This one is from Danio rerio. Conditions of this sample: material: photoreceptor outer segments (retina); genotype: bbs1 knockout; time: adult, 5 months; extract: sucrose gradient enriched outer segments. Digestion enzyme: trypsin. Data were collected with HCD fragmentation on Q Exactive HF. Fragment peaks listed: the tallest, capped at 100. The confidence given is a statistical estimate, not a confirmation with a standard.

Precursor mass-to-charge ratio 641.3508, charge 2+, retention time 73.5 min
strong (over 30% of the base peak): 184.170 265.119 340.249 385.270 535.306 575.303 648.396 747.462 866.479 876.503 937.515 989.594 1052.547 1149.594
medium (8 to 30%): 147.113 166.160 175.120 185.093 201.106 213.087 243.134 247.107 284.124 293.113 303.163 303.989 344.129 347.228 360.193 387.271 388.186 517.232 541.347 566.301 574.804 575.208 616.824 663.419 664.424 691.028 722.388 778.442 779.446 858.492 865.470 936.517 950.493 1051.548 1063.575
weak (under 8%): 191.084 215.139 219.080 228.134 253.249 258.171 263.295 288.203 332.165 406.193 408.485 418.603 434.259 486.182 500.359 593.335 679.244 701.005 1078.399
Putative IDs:
#1 EYIEVITSSIK (prob. 0.99)
Modified residues: none
Elemental formula: C58H96N12O20
Calculated monoisotopic mass: 1280.6864 Da
Precursor error: +0.5 ppm
Matched intensity: 28%
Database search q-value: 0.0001
From protein: Probable protein BRICK1 (brk1, Q6IQ86)
Neutral mass: 1280.687 Da
Order taken from the database: E1-Y2, S9-I10
Fragment ions: 147.113 (y1) | 265.119 (a2) | 293.113 (b2) | 347.228 (y3) | 388.186 (b3-H2O) | 406.193 (b3) | 434.259 (y4) | 517.232 (b4-H2O) | 535.306 (y5) | 648.396 (y6) | 747.462 (y7) | 858.492 (y8-H2O) | 876.503 (y8) | 989.594 (y9)
Further peaks fit a co-eluting peptide: MPDASDYIVLR, charge 2, m/z 640.32; its peaks: 175.120 (y1) | 288.203 (y2) | 344.129 (b3) | 387.271 (y3) | 500.359 (y4) | 663.419 (y5) | 778.442 (y6) | 936.517 (y8) | 1051.548 (y9)